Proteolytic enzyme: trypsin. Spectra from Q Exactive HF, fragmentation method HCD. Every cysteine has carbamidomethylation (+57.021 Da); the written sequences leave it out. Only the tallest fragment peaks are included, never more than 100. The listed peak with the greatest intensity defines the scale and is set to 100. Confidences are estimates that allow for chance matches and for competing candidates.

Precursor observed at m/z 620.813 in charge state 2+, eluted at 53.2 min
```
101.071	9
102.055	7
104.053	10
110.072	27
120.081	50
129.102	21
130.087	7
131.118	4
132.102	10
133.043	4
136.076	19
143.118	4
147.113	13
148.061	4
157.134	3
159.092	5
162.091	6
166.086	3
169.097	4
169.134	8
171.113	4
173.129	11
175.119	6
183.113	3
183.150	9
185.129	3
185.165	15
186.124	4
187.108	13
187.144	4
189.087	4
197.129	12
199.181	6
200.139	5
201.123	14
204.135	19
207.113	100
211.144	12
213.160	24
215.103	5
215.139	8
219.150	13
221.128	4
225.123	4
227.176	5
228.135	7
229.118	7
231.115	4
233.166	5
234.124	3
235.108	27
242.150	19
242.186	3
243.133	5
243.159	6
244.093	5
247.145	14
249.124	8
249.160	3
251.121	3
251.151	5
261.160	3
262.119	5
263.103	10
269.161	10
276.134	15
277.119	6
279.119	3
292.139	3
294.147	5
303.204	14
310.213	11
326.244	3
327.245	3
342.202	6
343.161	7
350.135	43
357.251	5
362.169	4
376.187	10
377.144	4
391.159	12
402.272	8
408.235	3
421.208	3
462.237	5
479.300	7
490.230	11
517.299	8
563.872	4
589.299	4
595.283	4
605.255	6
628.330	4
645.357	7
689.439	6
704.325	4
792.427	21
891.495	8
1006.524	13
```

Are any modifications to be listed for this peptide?
No, none.

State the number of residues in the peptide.
Number of residues: 11.

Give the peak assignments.
Imm-Q	101.071
Imm-F	120.081
y1-H2O	129.102
y1-NH3	130.087
y1	147.113
y2-H2O	186.124
y2-NH3	187.108
y2	204.135
a2	207.113
b2	235.108
y3	303.204
int QDV	343.161
b3	350.135
int FDV	362.169
int FQD	391.159
y4	402.272
int DVFQ	490.230
y5	517.299
y6-NH3	628.330
y6	645.357
y7	792.427
y8	891.495
y9	1006.524

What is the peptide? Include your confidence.
#1 SFDVFQDVVGK [almost certain, 99%]

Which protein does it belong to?
eIF-2-alpha kinase activator GCN1 (GCN1, P33892), residues 1974 to 1984.

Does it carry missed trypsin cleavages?
No missed cleavages.